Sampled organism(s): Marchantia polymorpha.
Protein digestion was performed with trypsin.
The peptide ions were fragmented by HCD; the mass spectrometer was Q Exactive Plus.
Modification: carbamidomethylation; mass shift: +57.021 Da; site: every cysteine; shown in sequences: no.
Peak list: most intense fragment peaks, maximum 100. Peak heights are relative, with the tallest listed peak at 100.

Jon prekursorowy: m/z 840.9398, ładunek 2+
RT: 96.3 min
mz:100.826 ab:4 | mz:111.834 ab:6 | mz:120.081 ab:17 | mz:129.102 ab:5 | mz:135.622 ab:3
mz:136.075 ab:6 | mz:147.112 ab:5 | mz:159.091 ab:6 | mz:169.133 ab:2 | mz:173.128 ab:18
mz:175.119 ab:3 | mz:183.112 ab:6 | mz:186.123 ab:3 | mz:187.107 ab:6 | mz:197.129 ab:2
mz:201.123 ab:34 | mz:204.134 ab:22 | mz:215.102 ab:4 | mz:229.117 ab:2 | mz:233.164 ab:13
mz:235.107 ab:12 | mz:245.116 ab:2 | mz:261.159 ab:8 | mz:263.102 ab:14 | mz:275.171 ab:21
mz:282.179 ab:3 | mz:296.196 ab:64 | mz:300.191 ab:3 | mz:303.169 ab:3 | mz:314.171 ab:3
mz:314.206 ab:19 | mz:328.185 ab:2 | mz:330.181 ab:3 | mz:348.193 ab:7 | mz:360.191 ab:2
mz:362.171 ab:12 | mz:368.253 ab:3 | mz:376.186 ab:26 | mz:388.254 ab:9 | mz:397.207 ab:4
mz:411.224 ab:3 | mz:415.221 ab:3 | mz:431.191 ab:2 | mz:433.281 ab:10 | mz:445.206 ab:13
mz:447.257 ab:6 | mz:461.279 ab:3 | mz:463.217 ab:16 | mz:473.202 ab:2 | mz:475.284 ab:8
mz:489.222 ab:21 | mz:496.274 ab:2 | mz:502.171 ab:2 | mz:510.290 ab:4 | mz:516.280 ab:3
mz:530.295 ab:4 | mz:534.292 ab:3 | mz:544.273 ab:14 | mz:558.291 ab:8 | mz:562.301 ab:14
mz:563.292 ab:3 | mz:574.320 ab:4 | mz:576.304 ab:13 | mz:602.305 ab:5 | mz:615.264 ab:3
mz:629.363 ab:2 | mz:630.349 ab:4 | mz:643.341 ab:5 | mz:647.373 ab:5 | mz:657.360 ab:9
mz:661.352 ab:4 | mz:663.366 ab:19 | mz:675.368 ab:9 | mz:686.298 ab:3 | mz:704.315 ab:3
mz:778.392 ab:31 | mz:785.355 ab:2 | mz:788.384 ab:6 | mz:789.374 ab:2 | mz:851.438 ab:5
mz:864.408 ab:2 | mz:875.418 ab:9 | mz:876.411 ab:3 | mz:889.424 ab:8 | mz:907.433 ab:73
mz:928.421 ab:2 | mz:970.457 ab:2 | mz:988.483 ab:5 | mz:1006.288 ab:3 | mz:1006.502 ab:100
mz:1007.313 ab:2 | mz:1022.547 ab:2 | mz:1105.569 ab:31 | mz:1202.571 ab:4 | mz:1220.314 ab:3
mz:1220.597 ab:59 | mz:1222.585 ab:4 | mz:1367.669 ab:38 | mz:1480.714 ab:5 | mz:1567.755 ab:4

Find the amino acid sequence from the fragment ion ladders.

Precursor m/z = 840.9398, charge = 2+, neutral mass = 1679.865 Da.

Here is the y series, read from the C-terminus and starting from water plus a proton (19.018):
y1 147.112: +128.094 = K
y2 204.134: +57.022 = G
y3 275.171: +71.037 = A
y4 388.254: +113.083 = L/I
y5 475.284: +87.030 = S
y7 663.366: +188.082 = a gap, perhaps S + T
y8 778.392: +115.026 = D
y9 907.433: +129.041 = E
y10 1006.502: +99.069 = V
y11 1105.569: +99.067 = V
y12 1220.597: +115.028 = D
y13 1367.669: +147.072 = F
Step from the final y ion to the whole peptide (MH+): 313.20 = a gap of unknown composition

b series, N-terminal residue first, counted from a proton (1.007):
b2 201.123: +200.116 = a gap, perhaps L/I + S, or T + V
b3 314.206: +113.083 = L/I
b4 461.279: +147.073 = F
b5 576.304: +115.025 = D
b6 675.368: +99.064 = V

Together the steps give {200.116}LFDVVED{188.082}SLAGK, with each open stretch written as its mass. Any L could be I.

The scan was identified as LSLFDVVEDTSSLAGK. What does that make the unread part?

200.116 Da is LS, whose residues add up to 200.116.
188.082 Da is TS, whose residues add up to 188.080.
Its calculated mass is 1679.862 Da, and the precursor gives 1679.865.

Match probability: 0.99
Explained peaks: 120.081 -> immonium F | 129.102 -> y1-H2O | 147.112 -> y1 | 173.128 -> a2 | 183.112 -> b2-H2O | 186.123 -> y2-H2O | 187.107 -> y2-NH3 | 201.123 -> b2 | 204.134 -> y2 | 215.102 -> DV internal | 229.117 -> VE internal | 233.164 -> LF-CO internal | 235.107 -> FD-CO internal | 261.159 -> LF internal | 263.102 -> FD internal | 275.171 -> y3 | 296.196 -> b3-H2O | 314.171 -> DVV internal | 314.206 -> b3 | 328.185 -> VVE internal | 330.181 -> SLF-H2O internal | 348.193 -> SLF internal | 362.171 -> FDV internal | 376.186 -> LFD internal | 388.254 -> y4 | 433.281 -> a4 | 461.279 -> b4 | 463.217 -> SLFD internal | 475.284 -> y5 | 558.291 -> b5-H2O | 576.304 -> b5 | 647.373 -> a6 | 657.360 -> b6-H2O | 663.366 -> y7 | 675.368 -> b6 | 778.392 -> y8 | 889.424 -> y9-H2O | 907.433 -> y9 | 988.483 -> y10-H2O | 1006.502 -> y10 | 1105.569 -> y11 | 1220.597 -> y12 | 1367.669 -> y13